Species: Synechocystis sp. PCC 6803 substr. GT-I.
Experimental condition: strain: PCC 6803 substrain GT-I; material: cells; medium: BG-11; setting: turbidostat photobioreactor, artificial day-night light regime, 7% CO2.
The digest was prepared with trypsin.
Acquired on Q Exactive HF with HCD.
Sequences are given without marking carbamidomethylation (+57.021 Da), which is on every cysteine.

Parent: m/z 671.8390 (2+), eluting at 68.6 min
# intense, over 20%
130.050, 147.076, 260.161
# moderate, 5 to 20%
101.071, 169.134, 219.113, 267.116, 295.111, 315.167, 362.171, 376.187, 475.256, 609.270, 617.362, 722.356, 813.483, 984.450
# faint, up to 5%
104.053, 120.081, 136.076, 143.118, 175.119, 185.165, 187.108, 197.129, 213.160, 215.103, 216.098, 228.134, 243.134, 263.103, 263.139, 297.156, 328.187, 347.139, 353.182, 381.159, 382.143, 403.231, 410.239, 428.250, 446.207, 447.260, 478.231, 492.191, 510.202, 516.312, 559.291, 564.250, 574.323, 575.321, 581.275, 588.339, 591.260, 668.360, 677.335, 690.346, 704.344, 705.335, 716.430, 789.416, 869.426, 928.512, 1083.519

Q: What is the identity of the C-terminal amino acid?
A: Glutamine, symbol Q.

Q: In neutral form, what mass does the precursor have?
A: 1341.663 Da, calculated as (m/z − 1.00728) × 2.

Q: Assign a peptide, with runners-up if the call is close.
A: YMSQVLFDVIQ (secure)

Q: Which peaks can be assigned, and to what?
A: 101.071 Q immonium, 104.053 M immonium, 120.081 F immonium, 130.050 y1-NH3, 136.076 Y immonium, 147.076 y1, 185.165 internal VL-CO, 187.108 internal DV-CO, 213.160 internal VL, 215.103 internal DV, 216.098 internal SQ, 228.134 internal QV, 243.134 y2-NH3, 260.161 y2, 263.103 internal FD, 267.116 a2, 295.111 b2, 297.156 internal SQV-H2O, 315.167 internal SQV, 328.187 internal DVI, 347.139 internal MSQ, 362.171 internal FDV, 376.187 internal LFD, 382.143 b3, 428.250 internal SQVL, 446.207 internal MSQV, 475.256 internal VLFD, 492.191 b4-H2O, 510.202 b4, 581.275 a5, 591.260 b5-H2O, 609.270 b5, 704.344 b6-H2O, 722.356 b6, 869.426 b7, 984.450 b8, 1083.519 b9

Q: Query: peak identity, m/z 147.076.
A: At m/z 147.076: y1, corresponding to the last residue (Q), charge 1+.

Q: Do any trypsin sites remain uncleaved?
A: No.

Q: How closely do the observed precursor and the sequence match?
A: Since the calculated m/z is 671.8392, the error works out to -0.3 ppm.

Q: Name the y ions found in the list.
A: y1 and y2.